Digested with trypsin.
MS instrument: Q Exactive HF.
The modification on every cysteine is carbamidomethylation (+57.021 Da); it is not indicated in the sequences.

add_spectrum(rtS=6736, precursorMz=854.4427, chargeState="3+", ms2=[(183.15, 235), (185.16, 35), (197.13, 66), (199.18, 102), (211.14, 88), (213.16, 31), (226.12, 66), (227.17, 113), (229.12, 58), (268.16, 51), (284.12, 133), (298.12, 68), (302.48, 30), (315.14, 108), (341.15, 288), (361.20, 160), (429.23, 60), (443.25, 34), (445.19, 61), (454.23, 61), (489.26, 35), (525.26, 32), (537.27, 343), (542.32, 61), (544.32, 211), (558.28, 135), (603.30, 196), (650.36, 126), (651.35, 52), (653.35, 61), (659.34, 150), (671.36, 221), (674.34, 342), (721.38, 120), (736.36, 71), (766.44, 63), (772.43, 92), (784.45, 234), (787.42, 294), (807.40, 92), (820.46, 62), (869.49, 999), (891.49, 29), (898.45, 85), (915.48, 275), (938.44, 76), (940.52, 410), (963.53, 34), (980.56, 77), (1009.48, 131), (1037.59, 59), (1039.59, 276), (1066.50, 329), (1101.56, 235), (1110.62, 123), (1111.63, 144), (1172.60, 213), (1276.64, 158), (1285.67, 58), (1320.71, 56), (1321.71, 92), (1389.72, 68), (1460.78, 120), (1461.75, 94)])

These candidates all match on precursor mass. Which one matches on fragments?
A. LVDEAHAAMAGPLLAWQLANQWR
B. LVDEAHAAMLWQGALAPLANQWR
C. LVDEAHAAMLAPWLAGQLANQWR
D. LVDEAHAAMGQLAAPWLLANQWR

Choice A, LVDEAHAAMAGPLLAWQLANQWR.

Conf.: almost certain, 99%
Peak annotations:
  674.34 y5
  1066.50 b11
  787.42 y6
  915.48 y7
  1101.56 y8
  1172.60 y9
  603.30 y4
  361.20 y2
  1276.64 b13
  1009.48 b10
  1460.78 b15
  807.40 b8
  898.45 y7-NH3
  938.44 b9
  736.36 b7
  1389.72 b14
  226.12 int(AGP)
  1285.67 y10
  268.16 int(GPL)
  489.26 y3
  185.16 a2
  213.16 b2